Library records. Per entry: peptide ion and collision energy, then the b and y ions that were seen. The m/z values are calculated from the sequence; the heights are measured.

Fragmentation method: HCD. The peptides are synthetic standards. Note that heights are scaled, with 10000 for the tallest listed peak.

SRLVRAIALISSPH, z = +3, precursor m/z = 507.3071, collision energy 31
-----
mz:634.396 ab:10000 "b12++"
mz:253.130 ab:3572 "y2"
mz:490.822 ab:2856 "b9++"
mz:590.880 ab:2856 "b11++"
mz:156.077 ab:2380 "y1"
mz:547.364 ab:1190 "b10++"
mz:306.701 ab:476 "b5++"
mz:427.194 ab:476 "y4"
mz:434.280 ab:476 "b8++"
mz:540.278 ab:476 "y5"
mz:612.394 ab:476 "b5"
mz:682.922 ab:476 "b13++"
mz:653.362 ab:238 "y6"
-----

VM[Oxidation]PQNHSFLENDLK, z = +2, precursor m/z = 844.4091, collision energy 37
-----
mz:260.197 ab:10000 "y2"
mz:147.113 ab:8301 "y1"
mz:965.494 ab:5801 "y8"
mz:247.111 ab:3701 "b2"
mz:489.267 ab:3401 "y4"
mz:721.357 ab:3201 "y12++"
mz:878.462 ab:3201 "y7"
mz:1102.553 ab:2800 "y9"
mz:618.309 ab:2600 "y5"
mz:731.393 ab:2300 "y6"
mz:1441.707 ab:2300 "y12"
mz:1216.596 ab:2100 "y10"
mz:375.224 ab:1899 "y3"
mz:957.425 ab:1801 "b8"
mz:1199.551 ab:1100 "b10"
mz:1070.509 ab:600 "b9"
mz:551.780 ab:500 "y9++"
mz:723.324 ab:500 "b6"
mz:608.801 ab:400 "y10++"
mz:1344.654 ab:400 "y11"
mz:672.831 ab:300 "y11++"
mz:794.875 ab:300 "y13++"
mz:810.356 ab:300 "b7"
mz:586.265 ab:200 "b5"
-----

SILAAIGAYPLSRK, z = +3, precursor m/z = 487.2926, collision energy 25
-----
mz:630.377 ab:10000 "y12++"
mz:573.835 ab:3999 "y11++"
mz:201.123 ab:2400 "b2"
mz:538.317 ab:2400 "y10++"
mz:600.383 ab:1801 "y5"
mz:891.505 ab:1500 "y8"
mz:502.798 ab:1200 "y9++"
mz:446.256 ab:700 "y8++"
mz:763.446 ab:700 "y6"
mz:314.207 ab:600 "b3"
mz:300.695 ab:400 "y5++"
mz:834.483 ab:300 "y7"
mz:385.245 ab:200 "b4"
mz:1004.589 ab:200 "y9"
mz:382.227 ab:100 "y6++"
mz:1075.626 ab:100 "y10"
-----

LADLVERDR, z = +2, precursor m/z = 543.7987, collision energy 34
-----
mz:394.225 ab:10000 "y6++"
mz:175.119 ab:4399 "y1"
mz:912.479 ab:3799 "b8"
mz:300.155 ab:3000 "b3"
mz:185.128 ab:1500 "b2"
mz:487.257 ab:1500 "y8++"
mz:451.738 ab:1400 "y7++"
mz:290.146 ab:500 "y2"
mz:399.229 ab:500 "b7++"
mz:797.452 ab:500 "b7"
mz:413.239 ab:400 "b4"
mz:337.683 ab:300 "y5++"
mz:288.148 ab:200 "y4++"
mz:575.290 ab:200 "y4"
mz:674.358 ab:200 "y5"
mz:902.469 ab:200 "y7"
mz:446.247 ab:100 "y3"
-----

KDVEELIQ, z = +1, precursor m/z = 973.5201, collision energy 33
-----
mz:714.367 ab:10000 "b6"
mz:827.451 ab:5298 "b7"
mz:601.283 ab:4800 "b5"
mz:244.129 ab:3401 "b2"
mz:472.240 ab:2700 "b4"
mz:343.198 ab:2400 "b3"
mz:147.076 ab:1400 "y1"
mz:260.160 ab:500 "y2"
-----

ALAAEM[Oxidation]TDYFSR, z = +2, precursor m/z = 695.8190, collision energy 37
-----
mz:185.128 ab:10000 "b2"
mz:572.283 ab:7002 "y4"
mz:256.166 ab:5200 "b3"
mz:788.357 ab:3799 "y6"
mz:687.310 ab:2500 "y5"
mz:409.219 ab:2100 "y3"
mz:262.151 ab:1801 "y2"
mz:175.119 ab:1500 "y1"
mz:935.393 ab:1300 "y7"
mz:982.419 ab:1200 "b9"
mz:1064.435 ab:900 "y8"
mz:1135.472 ab:800 "y9"
mz:1206.510 ab:700 "y10"
mz:327.203 ab:400 "b4"
mz:468.200 ab:200 "y7++"
-----

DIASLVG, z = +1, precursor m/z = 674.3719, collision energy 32
-----
mz:229.118 ab:10000 "b2"
mz:387.187 ab:8301 "b4"
mz:300.155 ab:7168 "b3"
mz:175.108 ab:2075 "y2"
mz:500.271 ab:1510 "b5"
-----

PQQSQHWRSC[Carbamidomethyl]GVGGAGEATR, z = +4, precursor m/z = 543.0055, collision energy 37
-----
mz:533.268 ab:10000 "y5"
mz:718.348 ab:7500 "y8"
mz:347.204 ab:5698 "y3"
mz:676.799 ab:4800 "b11++"
mz:226.119 ab:2600 "b2"
mz:476.246 ab:2100 "y4"
mz:661.326 ab:2100 "y7"
mz:732.344 ab:2000 "y14++"
mz:175.119 ab:1899 "y1"
mz:451.535 ab:1899 "b11+++"
mz:604.305 ab:1899 "y6"
mz:783.355 ab:1801 "b14++"
mz:354.177 ab:1000 "b3"
mz:276.167 ab:900 "y2"
mz:648.289 ab:900 "b10++"
mz:706.327 ab:900 "b6"
mz:726.333 ab:900 "b12++"
mz:754.844 ab:900 "b13++"
mz:800.874 ab:900 "y15++"
mz:503.565 ab:800 "b13+++"
mz:432.528 ab:700 "b10+++"
mz:569.268 ab:700 "b5"
mz:639.304 ab:700 "y13++"
mz:441.209 ab:500 "b4"
mz:522.572 ab:500 "b14+++"
mz:524.757 ab:400 "b8++"
mz:908.419 ab:400 "y17++"
mz:302.656 ab:300 "y6++"
mz:484.558 ab:300 "b12+++"
mz:817.416 ab:300 "y9"
mz:892.406 ab:300 "b7"
mz:353.667 ab:200 "b6++"
mz:565.259 ab:200 "b16+++"
mz:568.273 ab:200 "b9++"
-----

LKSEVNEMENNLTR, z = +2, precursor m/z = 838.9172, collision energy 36
-----
mz:1120.505 ab:10000 "y9"
mz:1435.648 ab:7700 "y12"
mz:877.420 ab:6001 "y7"
mz:1219.574 ab:4800 "y10"
mz:617.337 ab:3601 "y5"
mz:1006.462 ab:3401 "y8"
mz:175.119 ab:3201 "y1"
mz:242.186 ab:2700 "b2"
mz:746.379 ab:2500 "y6"
mz:1348.616 ab:1801 "y11"
mz:782.375 ab:1500 "y13++"
mz:276.167 ab:1000 "y2"
mz:329.218 ab:1000 "b3"
mz:503.294 ab:1000 "y4"
mz:389.251 ab:800 "y3"
mz:458.261 ab:300 "b4"
mz:557.329 ab:300 "b5"
-----

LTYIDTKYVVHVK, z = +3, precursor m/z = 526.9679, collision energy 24
-----
mz:682.882 ab:10000 "y11++"
mz:733.406 ab:5400 "y12++"
mz:215.139 ab:1801 "b2"
mz:487.295 ab:1600 "y8++"
mz:601.351 ab:1200 "y10++"
mz:544.809 ab:800 "y9++"
mz:744.440 ab:600 "y6"
mz:147.113 ab:300 "y1"
mz:246.181 ab:200 "y2"
mz:378.202 ab:200 "b3"
mz:482.309 ab:200 "y4"
mz:581.377 ab:200 "y5"
mz:606.313 ab:200 "b5"
mz:1088.610 ab:200 "y9"
mz:372.724 ab:100 "y6++"
mz:383.240 ab:100 "y3"
-----

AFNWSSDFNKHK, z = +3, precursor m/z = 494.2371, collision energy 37
-----
mz:284.172 ab:10000 "y2"
mz:962.469 ab:7002 "y8"
mz:219.113 ab:6401 "b2"
mz:147.113 ab:3799 "y1"
mz:875.437 ab:3601 "y7"
mz:673.378 ab:2900 "y5"
mz:481.738 ab:2500 "y8++"
mz:412.267 ab:2200 "y3"
mz:526.310 ab:1899 "y4"
mz:788.405 ab:1801 "y6"
mz:438.222 ab:1500 "y7++"
mz:333.156 ab:1300 "b3"
mz:337.193 ab:1200 "y5++"
mz:574.778 ab:1000 "y9++"
mz:394.706 ab:600 "y6++"
mz:1148.548 ab:500 "y9"
mz:519.235 ab:300 "b4"
mz:631.799 ab:300 "y10++"
mz:606.267 ab:100 "b5"
-----

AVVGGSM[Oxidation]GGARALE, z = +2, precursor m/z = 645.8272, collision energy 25
-----
mz:560.774 ab:10000 "y12++"
mz:1021.473 ab:4299 "y11"
mz:171.113 ab:3301 "b2"
mz:1120.542 ab:1600 "y12"
mz:270.181 ab:1500 "b3"
mz:673.363 ab:1500 "y7"
mz:515.759 ab:1400 "b12++"
mz:572.301 ab:1400 "b13++"
mz:511.240 ab:1300 "y11++"
mz:964.452 ab:1100 "y10"
mz:820.398 ab:800 "y8"
mz:907.430 ab:700 "y9"
mz:148.060 ab:600 "y1"
mz:261.145 ab:600 "y2"
mz:327.203 ab:600 "b4"
mz:488.283 ab:400 "y4"
mz:1030.510 ab:400 "b12"
mz:471.256 ab:300 "b6"
mz:482.729 ab:300 "y10++"
mz:610.309 ab:300 "y13++"
mz:616.341 ab:300 "y6"
mz:618.292 ab:300 "b7"
mz:332.182 ab:200 "y3"
mz:384.224 ab:200 "b5"
mz:480.240 ab:200 "b11++"
mz:559.320 ab:200 "y5"
mz:959.473 ab:200 "b11"
mz:410.703 ab:100 "y8++"
mz:454.219 ab:100 "y9++"
mz:1143.594 ab:100 "b13"
-----

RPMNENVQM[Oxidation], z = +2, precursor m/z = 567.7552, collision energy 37
-----
mz:742.330 ab:10000 "b6"
mz:166.053 ab:6699 "y1"
mz:841.398 ab:3701 "b7"
mz:628.287 ab:3501 "b5"
mz:969.457 ab:3000 "b8"
mz:499.245 ab:1801 "b4"
mz:254.161 ab:1300 "b2"
mz:294.112 ab:1100 "y2"
mz:385.202 ab:1000 "b3"
mz:371.669 ab:600 "b6++"
mz:421.203 ab:500 "b7++"
-----